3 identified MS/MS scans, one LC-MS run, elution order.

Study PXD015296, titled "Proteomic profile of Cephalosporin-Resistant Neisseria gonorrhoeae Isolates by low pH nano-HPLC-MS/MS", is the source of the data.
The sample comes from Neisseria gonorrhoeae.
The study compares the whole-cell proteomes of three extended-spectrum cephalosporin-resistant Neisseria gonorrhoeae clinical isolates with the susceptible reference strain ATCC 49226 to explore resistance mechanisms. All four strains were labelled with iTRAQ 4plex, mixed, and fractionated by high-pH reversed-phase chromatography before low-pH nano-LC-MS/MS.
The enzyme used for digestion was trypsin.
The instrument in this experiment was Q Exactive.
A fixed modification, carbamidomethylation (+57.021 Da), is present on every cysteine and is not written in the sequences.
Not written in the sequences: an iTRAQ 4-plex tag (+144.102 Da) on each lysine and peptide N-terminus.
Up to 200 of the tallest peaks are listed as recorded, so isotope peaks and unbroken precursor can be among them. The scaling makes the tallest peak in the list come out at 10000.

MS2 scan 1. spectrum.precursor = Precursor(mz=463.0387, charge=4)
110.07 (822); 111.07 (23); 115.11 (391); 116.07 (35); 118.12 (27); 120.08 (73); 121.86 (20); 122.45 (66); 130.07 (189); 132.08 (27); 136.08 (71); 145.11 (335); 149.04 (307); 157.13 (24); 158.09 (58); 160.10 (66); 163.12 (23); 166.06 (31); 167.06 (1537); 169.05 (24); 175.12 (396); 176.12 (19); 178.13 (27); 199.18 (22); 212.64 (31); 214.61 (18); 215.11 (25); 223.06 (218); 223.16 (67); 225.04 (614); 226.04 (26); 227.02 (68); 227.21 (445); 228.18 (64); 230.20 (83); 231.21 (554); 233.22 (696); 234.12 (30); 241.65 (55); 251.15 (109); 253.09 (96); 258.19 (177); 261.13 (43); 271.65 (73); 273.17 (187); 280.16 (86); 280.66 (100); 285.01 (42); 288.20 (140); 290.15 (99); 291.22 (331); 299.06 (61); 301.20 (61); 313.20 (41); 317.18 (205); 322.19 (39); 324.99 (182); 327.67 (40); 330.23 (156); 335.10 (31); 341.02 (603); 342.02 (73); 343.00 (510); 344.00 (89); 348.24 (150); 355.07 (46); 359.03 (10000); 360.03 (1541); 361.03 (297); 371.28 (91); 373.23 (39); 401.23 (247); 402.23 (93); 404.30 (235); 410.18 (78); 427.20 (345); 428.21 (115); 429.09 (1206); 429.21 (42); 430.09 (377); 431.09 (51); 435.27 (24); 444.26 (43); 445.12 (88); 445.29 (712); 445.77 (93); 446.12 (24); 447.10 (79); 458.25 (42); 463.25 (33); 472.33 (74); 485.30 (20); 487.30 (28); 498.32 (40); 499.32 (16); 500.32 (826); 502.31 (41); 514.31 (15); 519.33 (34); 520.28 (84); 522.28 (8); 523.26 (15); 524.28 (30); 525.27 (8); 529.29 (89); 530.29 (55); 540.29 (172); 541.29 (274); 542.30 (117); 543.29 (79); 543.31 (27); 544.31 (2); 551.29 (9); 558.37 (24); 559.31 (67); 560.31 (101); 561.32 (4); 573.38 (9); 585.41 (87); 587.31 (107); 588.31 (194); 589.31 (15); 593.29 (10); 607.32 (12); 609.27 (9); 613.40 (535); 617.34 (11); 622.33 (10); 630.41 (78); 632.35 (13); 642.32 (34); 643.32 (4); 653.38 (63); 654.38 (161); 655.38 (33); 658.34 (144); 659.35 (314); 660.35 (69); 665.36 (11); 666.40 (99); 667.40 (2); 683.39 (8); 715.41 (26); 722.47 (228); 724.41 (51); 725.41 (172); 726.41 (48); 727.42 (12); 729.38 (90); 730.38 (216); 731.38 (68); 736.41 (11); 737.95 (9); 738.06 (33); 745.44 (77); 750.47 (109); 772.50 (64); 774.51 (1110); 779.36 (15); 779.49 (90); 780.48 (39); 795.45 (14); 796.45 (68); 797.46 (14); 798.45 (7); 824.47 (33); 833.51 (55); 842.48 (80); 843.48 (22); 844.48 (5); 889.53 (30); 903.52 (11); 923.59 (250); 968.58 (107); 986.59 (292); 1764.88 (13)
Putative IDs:
  LLELHIPN[+0.9840]GKPGK | 0.90
Protein: DNA polymerase III subunit delta (holA, A0A1D3EDD3)
Ion assignments: y1 at 291.22, y2 at 348.24, y3 at 445.29, y5 at 774.51, y6 at 889.53, y7 at 986.59, b1 at 258.19, b2 at 371.28, b3 at 500.32, b4 at 613.40, b5 at 750.47, y2-H2O at 330.23, a1 at 230.20, a3 at 472.33, a4 at 585.41, a5 at 722.47, H immonium at 110.07, cleaved tag at 145.11, reporter ion at 115.11, H immonium 13C at 111.07

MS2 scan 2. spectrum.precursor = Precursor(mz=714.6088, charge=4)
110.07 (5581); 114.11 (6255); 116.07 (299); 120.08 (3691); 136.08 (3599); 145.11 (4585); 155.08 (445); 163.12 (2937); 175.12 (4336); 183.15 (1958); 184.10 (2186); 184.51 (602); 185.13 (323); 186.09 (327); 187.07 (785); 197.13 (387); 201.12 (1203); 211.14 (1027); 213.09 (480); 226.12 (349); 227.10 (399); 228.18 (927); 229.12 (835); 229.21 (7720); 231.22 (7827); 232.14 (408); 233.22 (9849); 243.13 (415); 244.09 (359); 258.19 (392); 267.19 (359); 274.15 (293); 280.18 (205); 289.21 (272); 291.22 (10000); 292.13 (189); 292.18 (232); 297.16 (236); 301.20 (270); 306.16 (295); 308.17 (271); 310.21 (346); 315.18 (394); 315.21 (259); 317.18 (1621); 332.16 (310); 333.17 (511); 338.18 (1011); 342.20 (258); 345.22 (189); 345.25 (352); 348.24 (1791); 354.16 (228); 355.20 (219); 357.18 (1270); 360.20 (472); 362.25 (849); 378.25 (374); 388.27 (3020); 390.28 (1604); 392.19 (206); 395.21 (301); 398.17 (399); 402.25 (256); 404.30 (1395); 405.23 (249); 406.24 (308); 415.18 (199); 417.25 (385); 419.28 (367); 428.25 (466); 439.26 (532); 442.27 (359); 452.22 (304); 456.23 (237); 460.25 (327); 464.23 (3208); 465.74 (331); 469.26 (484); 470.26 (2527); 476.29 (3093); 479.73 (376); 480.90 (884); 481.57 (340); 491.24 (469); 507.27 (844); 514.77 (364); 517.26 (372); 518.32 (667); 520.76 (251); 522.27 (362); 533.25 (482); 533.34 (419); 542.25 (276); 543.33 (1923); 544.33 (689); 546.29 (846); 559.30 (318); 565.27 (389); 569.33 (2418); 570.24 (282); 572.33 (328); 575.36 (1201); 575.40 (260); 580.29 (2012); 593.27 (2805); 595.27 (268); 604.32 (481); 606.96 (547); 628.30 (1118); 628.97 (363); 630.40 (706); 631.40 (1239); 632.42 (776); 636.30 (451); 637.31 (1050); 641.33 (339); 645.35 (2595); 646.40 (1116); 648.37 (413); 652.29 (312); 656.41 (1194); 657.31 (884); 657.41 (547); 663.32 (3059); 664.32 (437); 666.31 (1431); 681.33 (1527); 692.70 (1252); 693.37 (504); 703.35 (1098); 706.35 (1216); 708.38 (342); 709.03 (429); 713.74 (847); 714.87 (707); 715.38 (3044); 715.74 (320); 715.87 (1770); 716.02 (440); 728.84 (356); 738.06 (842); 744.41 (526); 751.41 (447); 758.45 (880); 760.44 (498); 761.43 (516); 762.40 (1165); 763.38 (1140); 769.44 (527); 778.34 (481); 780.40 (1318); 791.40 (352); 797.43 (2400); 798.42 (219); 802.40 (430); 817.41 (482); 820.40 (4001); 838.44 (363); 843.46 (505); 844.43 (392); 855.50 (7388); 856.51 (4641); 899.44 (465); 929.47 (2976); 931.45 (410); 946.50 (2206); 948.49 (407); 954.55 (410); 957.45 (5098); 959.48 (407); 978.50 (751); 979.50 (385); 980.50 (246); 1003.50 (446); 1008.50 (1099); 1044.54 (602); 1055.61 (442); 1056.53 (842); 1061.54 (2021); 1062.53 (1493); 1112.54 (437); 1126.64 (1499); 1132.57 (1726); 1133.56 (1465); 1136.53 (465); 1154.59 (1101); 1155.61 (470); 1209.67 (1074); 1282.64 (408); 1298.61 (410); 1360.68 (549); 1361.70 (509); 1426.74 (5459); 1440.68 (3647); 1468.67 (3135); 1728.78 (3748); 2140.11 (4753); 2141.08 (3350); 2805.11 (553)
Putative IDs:
  FGDEIGGHVMSGHIM[+15.9949]ATVPIVEIER at M+1 | 0.90
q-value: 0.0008
Ion assignments: y1 at 175.12, y3 at 417.25, y4 at 546.29, y5 at 645.35, y6 at 758.45, y7 at 855.50, y7++ at 428.25, y8 at 954.55, y9 at 1055.61, y10 at 1126.64, b1 at 292.18, b3 at 464.23, b4 at 593.27, b5 at 706.35, b6 at 763.38, b7 at 820.40, b8 at 957.45, b9 at 1056.53, b12++ at 666.31, b13 at 1468.67, b15 at 1728.78, b7-H2O at 802.40, b12-H2O++ at 657.31, a8 at 929.47, a13 at 1440.68, internal GHI at 308.17, internal VPI at 310.21, internal IM[+15.9949]A at 332.16, internal IVE at 342.20, internal EIGG at 357.18, internal SGHI at 395.21, internal PIVE at 439.26, H immonium at 110.07, F immonium at 120.08, cleaved tag at 145.11, reporter ion at 114.11

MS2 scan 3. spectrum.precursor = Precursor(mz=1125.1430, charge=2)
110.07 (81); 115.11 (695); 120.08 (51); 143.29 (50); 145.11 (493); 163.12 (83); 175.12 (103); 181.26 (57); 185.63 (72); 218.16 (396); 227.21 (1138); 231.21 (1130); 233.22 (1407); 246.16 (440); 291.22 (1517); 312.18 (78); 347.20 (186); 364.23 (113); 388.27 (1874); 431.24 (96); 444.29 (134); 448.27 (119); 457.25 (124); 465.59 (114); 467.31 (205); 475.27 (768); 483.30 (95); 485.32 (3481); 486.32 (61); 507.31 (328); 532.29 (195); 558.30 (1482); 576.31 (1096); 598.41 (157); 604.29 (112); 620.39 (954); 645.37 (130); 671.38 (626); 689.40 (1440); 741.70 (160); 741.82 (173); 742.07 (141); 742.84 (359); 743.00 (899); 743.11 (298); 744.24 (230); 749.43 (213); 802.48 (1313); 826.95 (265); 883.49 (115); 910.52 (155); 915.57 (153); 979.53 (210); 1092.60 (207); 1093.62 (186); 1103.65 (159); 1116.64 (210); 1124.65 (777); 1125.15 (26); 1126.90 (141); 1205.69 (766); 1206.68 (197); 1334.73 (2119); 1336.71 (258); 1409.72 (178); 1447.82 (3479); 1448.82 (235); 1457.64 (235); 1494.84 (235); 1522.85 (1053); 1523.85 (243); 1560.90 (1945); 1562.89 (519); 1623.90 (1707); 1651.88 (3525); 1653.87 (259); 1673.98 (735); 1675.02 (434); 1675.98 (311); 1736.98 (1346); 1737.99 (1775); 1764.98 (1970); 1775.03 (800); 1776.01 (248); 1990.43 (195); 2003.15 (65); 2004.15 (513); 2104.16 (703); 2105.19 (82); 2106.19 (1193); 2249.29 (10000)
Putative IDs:
  TTQTLLIELLTEELPPK plus a sodium ion in place of a proton (+21.982 Da), site not determined | 0.90
Protein: Glycine--tRNA ligase beta subunit (glyS, Q5F4Y7)
Ion assignments: y1 at 291.22, y2 at 388.27, y3 at 485.32, y4 at 598.41, y5 at 749.43, y7 at 979.53, y8 at 1092.60, y9 at 1205.69, y10 at 1334.73, y11 at 1447.82, y12 at 1560.90, y13 at 1673.98, y14 at 1775.03, y16 at 2004.15, b1 at 246.16, b2 at 347.20, b3 at 475.27, b4 at 576.31, b5 at 689.40, b6 at 802.48, b7 at 915.57, b13 at 1651.88, b14 at 1764.98, y3-H2O at 467.31, b3-H2O at 457.25, b4-H2O at 558.30, b5-H2O at 671.38, a1 at 218.16, a13 at 1623.90, a14 at 1736.98, p-NH3++ at 1116.64, p++ at 1125.15, p at 2249.29, cleaved tag at 145.11, reporter ion at 115.11, y3 13C at 486.32, y9 13C at 1206.68, y11 13C at 1448.82, a14 13C at 1737.99